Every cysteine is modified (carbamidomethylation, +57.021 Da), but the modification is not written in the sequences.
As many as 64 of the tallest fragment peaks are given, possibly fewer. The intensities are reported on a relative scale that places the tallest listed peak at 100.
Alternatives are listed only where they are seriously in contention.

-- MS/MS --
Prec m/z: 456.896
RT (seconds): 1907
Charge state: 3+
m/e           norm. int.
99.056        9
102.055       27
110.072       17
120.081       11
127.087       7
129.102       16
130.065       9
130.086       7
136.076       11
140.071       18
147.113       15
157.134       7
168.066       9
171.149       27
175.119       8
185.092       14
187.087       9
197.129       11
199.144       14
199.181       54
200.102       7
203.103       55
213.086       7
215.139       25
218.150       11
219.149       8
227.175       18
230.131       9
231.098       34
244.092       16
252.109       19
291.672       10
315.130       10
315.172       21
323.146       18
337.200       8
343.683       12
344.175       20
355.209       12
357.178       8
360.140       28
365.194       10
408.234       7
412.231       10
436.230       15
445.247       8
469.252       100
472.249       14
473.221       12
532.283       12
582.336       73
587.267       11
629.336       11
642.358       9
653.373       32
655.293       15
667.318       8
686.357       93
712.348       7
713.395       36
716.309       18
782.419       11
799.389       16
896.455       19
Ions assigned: 469.252: y5; 582.336: y6; 203.103: a2; 231.098: b2; 653.373: y7; 360.140: b3; 102.055: immonium E; 896.455: y9; 252.109: internal GGH; 323.146: internal GGHA; 716.309: b6; 110.072: immonium H; 129.102: y1-H2O; 244.092: internal NE; 147.113: y1; 473.221: b4; 355.209: y3; 782.419: y8; 218.150: y2; 587.267: b5; 412.231: y4; 291.672: y6^2; 315.130: internal NEA; 365.194: internal LGGH; 357.178: internal EIN; 337.200: y3-H2O; 213.086: b2-H2O; 130.086: y1-NH3
Best hit: TEEINEALGGHAK (0.99)
Formula: C57H93N17O22
Monoisotopic mass: 1367.6681 Da
Intensity explained: 51%
Backbone bonds with an ion: 11 of 12
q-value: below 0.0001
Order taken from the database: T1-E2

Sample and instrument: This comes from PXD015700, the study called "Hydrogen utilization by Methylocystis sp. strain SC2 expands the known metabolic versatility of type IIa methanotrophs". The sample analysed here came from Methylocystis hydrogenophila. The sample: strain: SC2; material: cells. For digestion, trypsin was used. The experiment used Q Exactive as its mass spectrometer.